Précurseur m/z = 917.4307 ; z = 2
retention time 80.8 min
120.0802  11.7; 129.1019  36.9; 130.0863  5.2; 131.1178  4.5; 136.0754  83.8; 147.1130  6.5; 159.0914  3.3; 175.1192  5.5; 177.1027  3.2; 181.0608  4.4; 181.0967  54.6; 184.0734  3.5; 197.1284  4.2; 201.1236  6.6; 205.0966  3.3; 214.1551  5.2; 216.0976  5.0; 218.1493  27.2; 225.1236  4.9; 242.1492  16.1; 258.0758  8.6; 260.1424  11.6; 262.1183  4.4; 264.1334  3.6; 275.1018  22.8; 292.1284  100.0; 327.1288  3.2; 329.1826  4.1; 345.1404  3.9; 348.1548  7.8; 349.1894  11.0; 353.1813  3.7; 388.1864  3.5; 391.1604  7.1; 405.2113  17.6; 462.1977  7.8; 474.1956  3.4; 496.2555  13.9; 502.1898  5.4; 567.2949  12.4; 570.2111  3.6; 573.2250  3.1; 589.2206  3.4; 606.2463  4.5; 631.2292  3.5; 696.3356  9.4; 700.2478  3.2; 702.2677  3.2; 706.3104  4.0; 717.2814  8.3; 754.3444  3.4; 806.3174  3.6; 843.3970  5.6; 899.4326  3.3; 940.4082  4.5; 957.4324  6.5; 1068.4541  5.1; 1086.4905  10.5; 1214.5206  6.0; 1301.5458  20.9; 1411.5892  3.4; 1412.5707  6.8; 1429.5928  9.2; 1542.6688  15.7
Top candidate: YQLQSQENFEAFMKA
Probability: 0.99
Next best: none found
PTMs: none | Molecular formula: C82H120N20O26S | Calculated mass: 1832.8403 Da | Precursor mass error: +3.5 ppm | Matched intensity: 60% | Backbone bonds with an ion: 9 of 14 | Protein: Fatty acid-binding protein, liver (FABP1, P07148) | Protein positions: 7-21 | Precursor neutral mass: 1832.847 Da
Identified fragments:
b2: 292.1284
immonium Y: 136.0754
y2: 218.1493
b2-NH3: 275.1018
b3: 405.2113
internal QL: 242.1492
y4: 496.2555
y5: 567.2949
immonium F: 120.0802
internal MK: 260.1424
y3: 349.1894
y9: 1086.4905
y6: 696.3356
internal NFEA: 462.1977
internal FEA: 348.1548
internal ENF: 391.1604
y2-NH3: 201.1236
y7: 843.3970
internal QL-CO: 214.1551
internal QS: 216.0976
internal NF: 262.1183
internal LQS: 329.1826
y12-H2O++: 706.3104
internal SQE: 345.1404
a2: 264.1334
b3-NH3: 388.1864
internal SQE-H2O: 327.1288

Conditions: Biological source: Homo sapiens. Conditions of this sample: clinical group: histologically normal; time: fetal; material: liver; extract: basic reversed-phase peptide fractionation; method: basic reversed-phase fractionation, LTQ Orbitrap Elite; fraction: 15. For these spectra the fragmentation method was HCD.